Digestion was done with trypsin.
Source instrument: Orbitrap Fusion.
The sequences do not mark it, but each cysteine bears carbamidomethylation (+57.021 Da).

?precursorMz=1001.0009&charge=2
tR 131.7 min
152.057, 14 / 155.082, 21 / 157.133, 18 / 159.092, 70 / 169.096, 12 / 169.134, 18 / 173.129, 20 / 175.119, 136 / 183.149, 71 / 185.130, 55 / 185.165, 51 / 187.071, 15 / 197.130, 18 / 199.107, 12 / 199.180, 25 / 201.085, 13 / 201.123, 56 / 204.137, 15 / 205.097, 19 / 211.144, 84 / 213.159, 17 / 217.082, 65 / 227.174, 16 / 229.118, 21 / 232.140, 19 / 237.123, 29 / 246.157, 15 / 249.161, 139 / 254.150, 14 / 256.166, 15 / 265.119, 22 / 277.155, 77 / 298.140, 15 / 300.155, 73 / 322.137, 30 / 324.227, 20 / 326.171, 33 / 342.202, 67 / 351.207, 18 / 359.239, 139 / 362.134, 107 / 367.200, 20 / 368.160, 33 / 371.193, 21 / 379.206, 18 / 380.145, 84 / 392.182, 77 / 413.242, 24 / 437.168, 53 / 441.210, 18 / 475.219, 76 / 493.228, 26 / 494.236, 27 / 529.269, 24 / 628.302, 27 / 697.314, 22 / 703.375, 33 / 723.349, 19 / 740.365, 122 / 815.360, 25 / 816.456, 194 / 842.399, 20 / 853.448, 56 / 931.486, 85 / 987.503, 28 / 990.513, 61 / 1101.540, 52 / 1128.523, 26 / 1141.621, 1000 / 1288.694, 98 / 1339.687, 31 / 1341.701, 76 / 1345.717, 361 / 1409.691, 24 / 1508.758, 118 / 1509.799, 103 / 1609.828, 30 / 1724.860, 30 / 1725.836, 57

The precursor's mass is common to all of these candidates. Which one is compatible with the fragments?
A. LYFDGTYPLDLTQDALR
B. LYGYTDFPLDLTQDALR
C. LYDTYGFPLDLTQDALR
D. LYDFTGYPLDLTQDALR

C, which is LYDTYGFPLDLTQDALR.

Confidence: confident, 99%
Fragment assignments: y10 (1141.62), y12 (1345.72), y7 (816.46), y3 (359.24), a2 (249.16), y1 (175.12), y13 (1508.76), internal YDT-H2O (362.13), y11 (1288.69), y8 (931.49), internal YDT (380.15), internal PL (211.14), b3 (392.18), b2 (277.16), b4-H2O (475.22), internal DAL (300.16), internal PL-CO (183.15), internal LDL (342.20), internal DT (217.08), internal LD-CO (201.12), internal AL (185.13), internal DTYG (437.17), internal YGF (368.16), internal PLD (326.17), y6 (703.38), y14 (1609.83), internal TYG (322.14), y15 (1724.86), internal TY-CO (237.12), b4 (493.23), internal TY (265.12), internal LD (229.12), internal GF (205.10), internal AL-CO (157.13), internal DA (187.07)